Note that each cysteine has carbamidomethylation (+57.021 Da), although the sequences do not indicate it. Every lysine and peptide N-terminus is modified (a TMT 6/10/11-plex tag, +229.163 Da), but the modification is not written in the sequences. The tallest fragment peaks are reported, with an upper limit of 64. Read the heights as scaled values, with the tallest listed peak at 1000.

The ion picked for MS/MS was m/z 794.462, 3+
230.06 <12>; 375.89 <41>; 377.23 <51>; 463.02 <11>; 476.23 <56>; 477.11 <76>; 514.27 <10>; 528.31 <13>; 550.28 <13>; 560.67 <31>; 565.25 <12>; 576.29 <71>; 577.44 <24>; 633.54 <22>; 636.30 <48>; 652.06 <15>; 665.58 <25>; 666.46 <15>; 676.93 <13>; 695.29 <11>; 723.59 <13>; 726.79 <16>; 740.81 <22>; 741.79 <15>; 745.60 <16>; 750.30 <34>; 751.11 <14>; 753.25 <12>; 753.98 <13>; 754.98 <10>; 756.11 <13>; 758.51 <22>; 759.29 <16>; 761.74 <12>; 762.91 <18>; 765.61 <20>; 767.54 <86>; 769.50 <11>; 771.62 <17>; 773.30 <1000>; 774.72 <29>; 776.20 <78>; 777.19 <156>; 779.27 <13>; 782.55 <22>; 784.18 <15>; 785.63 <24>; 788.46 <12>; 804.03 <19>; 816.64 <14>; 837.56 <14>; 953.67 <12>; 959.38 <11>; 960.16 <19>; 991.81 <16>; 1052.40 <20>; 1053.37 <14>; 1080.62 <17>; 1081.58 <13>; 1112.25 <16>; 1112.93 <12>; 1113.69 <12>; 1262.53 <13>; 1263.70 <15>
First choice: AVSM(+15.99)KQPISQSSISSK
Match confidence: 98%
PTMs: oxidation on M4
Formula: C94[13C]12H184N23[15N]3O32S
Monoisotopic mass: 2380.3604 Da
Cleavages seen: 3 of 15
Protein: Uncharacterized protein YMR124W (YMR124W, P39523)
Species: Saccharomyces cerevisiae
Measured neutral mass: 2380.364 Da
Ion assignments:
b8++	665.58
y5	750.30
y5 13C	751.11
b10++	773.30
y8	1052.40
y8 13C	1053.37

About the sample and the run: This sample is of Saccharomyces cerevisiae origin. Conditions of this sample: run type: fraction series; method: TMT 2-plex, multinotch SPS-MS3, Orbitrap Fusion; fraction: fraction 6. Fragments were measured at unit resolution, so match them within 0.5 m/z.